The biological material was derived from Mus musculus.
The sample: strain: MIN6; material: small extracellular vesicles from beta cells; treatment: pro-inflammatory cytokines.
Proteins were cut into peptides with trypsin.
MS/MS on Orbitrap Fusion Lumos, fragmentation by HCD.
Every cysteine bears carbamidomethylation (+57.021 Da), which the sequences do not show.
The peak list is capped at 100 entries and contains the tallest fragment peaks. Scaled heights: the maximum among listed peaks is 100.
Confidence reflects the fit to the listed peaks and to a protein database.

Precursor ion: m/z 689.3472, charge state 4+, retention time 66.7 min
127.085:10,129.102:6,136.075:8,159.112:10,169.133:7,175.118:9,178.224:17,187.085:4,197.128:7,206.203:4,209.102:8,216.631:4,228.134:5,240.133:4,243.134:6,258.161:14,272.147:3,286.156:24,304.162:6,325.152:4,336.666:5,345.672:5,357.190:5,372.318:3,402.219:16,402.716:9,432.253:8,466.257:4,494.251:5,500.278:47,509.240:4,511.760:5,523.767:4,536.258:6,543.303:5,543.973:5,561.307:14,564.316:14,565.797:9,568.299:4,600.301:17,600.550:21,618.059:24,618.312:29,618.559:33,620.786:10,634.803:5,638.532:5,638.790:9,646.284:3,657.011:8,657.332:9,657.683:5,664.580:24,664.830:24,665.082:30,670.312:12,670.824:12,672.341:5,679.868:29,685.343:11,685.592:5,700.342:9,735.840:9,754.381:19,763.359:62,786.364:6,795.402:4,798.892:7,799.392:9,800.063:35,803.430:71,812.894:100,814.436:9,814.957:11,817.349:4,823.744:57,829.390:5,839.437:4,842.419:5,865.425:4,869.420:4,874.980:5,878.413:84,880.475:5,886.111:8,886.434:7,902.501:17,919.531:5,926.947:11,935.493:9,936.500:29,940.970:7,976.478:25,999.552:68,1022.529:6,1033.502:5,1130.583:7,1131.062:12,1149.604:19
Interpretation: VWAHYEERPVEEVMPVLEEKER
Est. probability: 0.99
Mods: none
Formula: C123H188N32O38S
Precursor mass error: +4.1 ppm
Intensity explained: 72%
Bonds covered: 16 of 21
Protein match: Staphylococcal nuclease domain-containing protein 1 (Snd1, Q78PY7)
Organism: Mus musculus
Order not fixed by the main ion series: Y5-E6, E7-R8, P9-E12
Fragment matches:
mz,ion
175.118,y1
304.162,y2
432.253,y3
216.631,y3 2+
561.307,y4
345.672,y5 2+
803.430,y6
402.219,y6 2+
902.501,y7
999.552,y8
500.278,y8 2+
1130.583,y9
565.797,y9 2+
842.419,y14 2+
657.011,y16 3+
1131.062,y18 2+
754.381,y18 3+
800.063,y19 3+
600.301,y19 4+
823.744,y20 3+
618.059,y20 4+
664.580,y21 4+
286.156,b2
357.190,b3
494.251,b4
786.364,b6
536.258,b8 2+
763.359,b12 2+
509.240,b12 3+
812.894,b13 2+
878.413,b14 2+
926.947,b15 2+
976.478,b16 2+
272.147,y4-H2O 2+
672.341,y5-H2O
336.666,y5-H2O 2+
869.420,b14-H2O 2+
258.161,a2
466.257,a4
169.133,int. PV-CO
197.128,int. PV
209.102,int. AH
243.134,int. LE
568.299,int. PVLEE
136.075,imm(Y)
600.550,y19 4+ iso1
618.312,y20 4+ iso1
618.559,y20 4+ iso2
664.830,y21 4+ iso1
665.082,y21 4+ iso2